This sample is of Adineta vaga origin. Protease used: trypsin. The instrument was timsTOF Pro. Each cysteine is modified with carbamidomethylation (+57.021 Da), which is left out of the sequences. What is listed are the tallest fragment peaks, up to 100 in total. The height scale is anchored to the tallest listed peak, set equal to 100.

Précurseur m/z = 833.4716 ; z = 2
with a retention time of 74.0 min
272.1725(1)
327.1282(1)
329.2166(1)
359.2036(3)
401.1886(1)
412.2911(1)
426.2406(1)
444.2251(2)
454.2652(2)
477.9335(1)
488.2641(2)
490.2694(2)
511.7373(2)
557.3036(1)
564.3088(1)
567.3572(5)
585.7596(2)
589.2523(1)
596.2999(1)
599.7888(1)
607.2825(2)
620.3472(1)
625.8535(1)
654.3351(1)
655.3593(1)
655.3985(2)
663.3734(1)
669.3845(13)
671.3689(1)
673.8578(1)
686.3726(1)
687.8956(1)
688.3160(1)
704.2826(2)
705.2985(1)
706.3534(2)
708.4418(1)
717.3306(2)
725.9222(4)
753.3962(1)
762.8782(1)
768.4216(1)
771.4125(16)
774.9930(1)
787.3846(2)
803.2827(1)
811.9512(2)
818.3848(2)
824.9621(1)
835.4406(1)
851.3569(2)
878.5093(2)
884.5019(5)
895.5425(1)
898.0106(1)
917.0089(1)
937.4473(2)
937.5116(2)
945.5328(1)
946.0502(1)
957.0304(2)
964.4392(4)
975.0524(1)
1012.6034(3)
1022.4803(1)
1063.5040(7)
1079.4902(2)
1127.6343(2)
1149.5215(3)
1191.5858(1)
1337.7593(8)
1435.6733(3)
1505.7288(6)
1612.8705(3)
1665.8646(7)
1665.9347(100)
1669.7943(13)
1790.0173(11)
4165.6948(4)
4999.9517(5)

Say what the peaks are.
771.4125 (y6), 884.5019 (y7 +I), 1012.6034 (y8 +K), 1127.6343 (y9 +D), 564.3088 (y9++), 1337.7593 (y11 +PI), 669.3845 (y11++), 725.9222 (y12++ +L), 426.2406 (b4), 654.3351 (b6 +ID), 895.5425 (b8 +KI), 753.3962 (y6-H2O), 878.5093 (b8-NH3), 824.9621 (prec-NH3++), 1665.9347 (prec)

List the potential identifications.
TNLPIDKIPWEALR - 99%

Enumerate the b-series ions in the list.
b4, b6 and b8.

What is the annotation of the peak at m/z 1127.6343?
The peak at m/z 1127.6343 belongs to y9, i.e. the last 9 residues (DKIPWEALR), charge 1+.

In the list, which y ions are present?
y6, y7, y8, y9, y11 and y12.

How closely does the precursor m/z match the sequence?
With a calculated m/z of 833.4698, the error comes to +2.2 ppm.